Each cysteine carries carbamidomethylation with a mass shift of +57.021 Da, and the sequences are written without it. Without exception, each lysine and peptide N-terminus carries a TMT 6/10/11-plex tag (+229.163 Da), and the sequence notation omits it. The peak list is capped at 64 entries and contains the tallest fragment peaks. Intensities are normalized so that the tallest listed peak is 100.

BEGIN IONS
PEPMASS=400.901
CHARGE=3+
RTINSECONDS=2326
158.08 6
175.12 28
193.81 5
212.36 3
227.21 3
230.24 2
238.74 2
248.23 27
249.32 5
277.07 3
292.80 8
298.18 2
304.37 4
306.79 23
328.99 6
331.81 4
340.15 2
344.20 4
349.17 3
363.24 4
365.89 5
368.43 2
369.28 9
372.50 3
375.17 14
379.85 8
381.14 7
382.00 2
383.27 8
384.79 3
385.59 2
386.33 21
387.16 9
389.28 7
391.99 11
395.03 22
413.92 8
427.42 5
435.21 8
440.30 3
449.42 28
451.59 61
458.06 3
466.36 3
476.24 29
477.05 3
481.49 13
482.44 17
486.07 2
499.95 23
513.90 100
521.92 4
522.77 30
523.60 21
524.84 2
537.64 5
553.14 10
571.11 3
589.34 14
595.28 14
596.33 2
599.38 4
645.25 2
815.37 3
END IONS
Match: RPELTAER
Chance of being right: 99%
Also possible: none close
Theoretical neutral mass: 1199.6825 Da; Matched intensity: 46%; Cleavage: one end was not made by the enzyme; Order not fixed by the main ion series: P2-E3
Annotation:
158.08 → y1-NH3
175.12 → y1
238.74 → y4^2
306.79 → b3^2
363.24 → b4^2
375.17 → y3
386.33 → b1
395.03 → p-H2O^3
413.92 → b5^2
449.42 → b6^2
476.24 → y4
477.05 → y4 M+1
513.90 → b7^2
589.34 → y5
595.28 → b3-NH3
596.33 → b3-NH3 M+1
815.37 → y7

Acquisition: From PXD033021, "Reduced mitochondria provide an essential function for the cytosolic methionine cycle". The sample was taken from Paratrimastix pyriformis. Experimental condition: material: cells; tmt channels: differential centrifugation subcellular fractions (LOPIT). The protein sample was treated with trypsin for digestion. Instrument and fragmentation method: Orbitrap Fusion, CID. The fragment scans are low resolution (about ±0.5 m/z).